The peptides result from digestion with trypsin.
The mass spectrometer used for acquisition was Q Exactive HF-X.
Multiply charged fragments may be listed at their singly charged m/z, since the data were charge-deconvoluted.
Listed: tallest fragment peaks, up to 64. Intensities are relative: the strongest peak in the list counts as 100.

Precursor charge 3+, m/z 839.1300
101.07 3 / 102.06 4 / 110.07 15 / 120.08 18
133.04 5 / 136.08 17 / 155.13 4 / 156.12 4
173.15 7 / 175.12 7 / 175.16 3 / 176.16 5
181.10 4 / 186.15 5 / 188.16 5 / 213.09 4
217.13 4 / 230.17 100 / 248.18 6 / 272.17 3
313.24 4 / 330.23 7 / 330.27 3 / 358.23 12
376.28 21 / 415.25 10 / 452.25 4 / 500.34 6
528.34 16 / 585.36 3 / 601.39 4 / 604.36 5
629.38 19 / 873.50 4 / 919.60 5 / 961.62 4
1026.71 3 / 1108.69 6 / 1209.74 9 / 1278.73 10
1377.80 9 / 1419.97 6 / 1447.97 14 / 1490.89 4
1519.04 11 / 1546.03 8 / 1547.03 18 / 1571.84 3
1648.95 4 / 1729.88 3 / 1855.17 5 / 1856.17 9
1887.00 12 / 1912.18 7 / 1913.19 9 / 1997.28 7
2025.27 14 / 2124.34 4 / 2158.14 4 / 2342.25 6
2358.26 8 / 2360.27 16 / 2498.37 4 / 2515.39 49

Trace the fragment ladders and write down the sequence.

The precursor is at m/z 839.1300, its charge is 3+, and its neutral mass is 2514.368 Da.

y series read C-terminus first; origin at water plus a proton (19.018):
y1 376.28: +357.26 = K(+229.16)
y3 604.36: +228.08 = a gap that could be M + P, or N + N
y4 961.62: +357.26 = K(+229.16)
y5 1108.69: +147.07 = F
y6 1209.74: +101.05 = T
y 1571.84: +362.10 = an open gap
y 1887.00: +315.16 = an open gap
Going from the last y ion to the whole peptide (MH+): 628.38 = an open gap

Stepping through the b ions from the N-terminus, beginning from a proton (1.007):
b1 358.23: +357.22 = Q with the terminal +229.16
b2 415.25: +57.02 = G
b3 528.34: +113.09 = L/I
b4 629.38: +101.04 = T
b6 873.50: +244.12 = a gap that could be F + P, or L/I + M

b 873.50 plus y 1571.84 differs from the neutral mass plus two protons by 71.04 = A

Putting the steps together: [TMT6plex]-QGLT[gap 244.12]A[gap 362.10]TFK[TMT6plex][gap 228.08]K[TMT6plex]. This is not a full sequence. Each L may be isoleucine.

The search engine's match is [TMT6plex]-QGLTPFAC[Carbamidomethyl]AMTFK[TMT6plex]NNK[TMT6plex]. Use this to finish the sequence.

244.12 Da is PF, whose residues add up to 244.121.
362.10 Da is C[Carbamidomethyl]AM, whose residues add up to 362.108.
228.08 Da is NN, whose residues add up to 228.086.
The whole peptide comes to 2514.370 Da, against 2514.368 measured.

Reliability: confident
Interpreted peaks:
101.07	imm(Q)
120.08	imm(F)
133.04	imm(C(cam))
230.17	cleaved tag
330.23	a1
358.23	b1
376.28	y1
415.25	b2
500.34	a3
528.34	b3
601.39	a4
604.36	y3
629.38	b4
873.50	b6
961.62	y4
1108.69	y5
1209.74	y6
1571.84	y9
1887.00	y12
2515.39	precursor